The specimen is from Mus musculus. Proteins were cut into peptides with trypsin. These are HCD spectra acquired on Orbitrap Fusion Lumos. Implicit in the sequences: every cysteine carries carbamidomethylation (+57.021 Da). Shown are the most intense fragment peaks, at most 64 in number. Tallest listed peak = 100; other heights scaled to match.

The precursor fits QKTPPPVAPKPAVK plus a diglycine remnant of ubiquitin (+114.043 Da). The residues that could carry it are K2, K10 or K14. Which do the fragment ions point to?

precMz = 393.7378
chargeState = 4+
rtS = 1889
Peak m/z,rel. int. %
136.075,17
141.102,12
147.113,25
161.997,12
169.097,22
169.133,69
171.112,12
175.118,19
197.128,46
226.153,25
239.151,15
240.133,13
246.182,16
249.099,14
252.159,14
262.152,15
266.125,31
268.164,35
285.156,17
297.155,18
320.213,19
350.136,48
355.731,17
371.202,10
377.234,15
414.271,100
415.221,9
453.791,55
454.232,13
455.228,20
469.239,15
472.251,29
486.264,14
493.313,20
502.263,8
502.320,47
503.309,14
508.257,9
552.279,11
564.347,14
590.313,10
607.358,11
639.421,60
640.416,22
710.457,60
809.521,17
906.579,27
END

The ions y9++ at 453.791, y6 at 639.421 and y7 at 710.457 fit K2 and not K10. With the modification on K2 there is a fit to y4 at 414.271, y6 at 639.421 and y7 at 710.457; with it on K14 there is not. So it is K2: QK[GG]TPPPVAPKPAVK.

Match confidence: near certain
Fragment matches: 141.10 [int(AP-CO)] | 147.11 [y1] | 169.10 [int(AP)] | 169.13 [int(PV-CO)] | 171.11 [int(VA)] | 197.13 [int(PV)] | 226.15 [int(PK)] | 246.18 [y2] | 268.16 [int(PVA)] | 285.16 [b4++] | 320.21 [y6++] | 355.73 [y7++] | 371.20 [b2] | 414.27 [y4] | 453.79 [y9++] | 455.23 [b3-NH3] | 472.25 [b3] | 493.31 [int(PVAPK)] | 502.32 [y10++] | 552.28 [b4-NH3] | 639.42 [y6] | 710.46 [y7] | 809.52 [y8] | 906.58 [y9]